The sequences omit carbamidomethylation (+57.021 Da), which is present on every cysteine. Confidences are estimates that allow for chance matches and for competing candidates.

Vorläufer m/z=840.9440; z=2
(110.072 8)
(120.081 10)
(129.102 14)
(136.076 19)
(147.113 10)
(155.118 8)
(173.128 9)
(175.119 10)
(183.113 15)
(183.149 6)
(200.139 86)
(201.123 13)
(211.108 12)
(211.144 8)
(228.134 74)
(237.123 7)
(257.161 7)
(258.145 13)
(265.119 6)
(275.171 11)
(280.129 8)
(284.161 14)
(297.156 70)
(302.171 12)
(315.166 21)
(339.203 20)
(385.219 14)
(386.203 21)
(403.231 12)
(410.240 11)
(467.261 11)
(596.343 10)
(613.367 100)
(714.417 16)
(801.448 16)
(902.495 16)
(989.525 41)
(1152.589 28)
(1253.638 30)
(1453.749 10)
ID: NLSLTYSTSTPLQQK
Confidence: 0.99
Modified residues: none; Elemental formula: C73H121N19O26; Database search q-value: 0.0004
Annotated peaks:
129.10  y1-H2O
136.08  Y immonium
147.11  y1
173.13  internal LS-CO
183.11  internal LS-H2O
183.15  internal PL-CO
200.14  a2
201.12  internal LS
211.11  b2-NH3
211.14  internal PL
228.13  b2
237.12  internal TY-CO
257.16  y2-H2O
258.15  y2-NH3
265.12  internal TY
275.17  y2
284.16  internal SLT-H2O
297.16  b3-H2O
302.17  internal SLT
315.17  b3
339.20  internal PLQ
385.22  y3-H2O
386.20  y3-NH3
403.23  y3
410.24  b4-H2O
467.26  internal PLQQ
596.34  y5-NH3
613.37  y5
714.42  y6
801.45  y7
902.50  y8
989.53  y9
1152.59  y10
1253.64  y11
1453.75  y13

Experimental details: Species in the dataset: Spodoptera frugiperda and Trichoplusia ni. Recorded for this sample: strain: Sf21; material: cells; extract: tryptic peptides, high pH reversed-phase prefractionated; method: MaxQuant Andromeda peak list, HCD FTMS. The digesting enzyme was trypsin. Charge deconvolution was applied to those fragments whose charge was readable.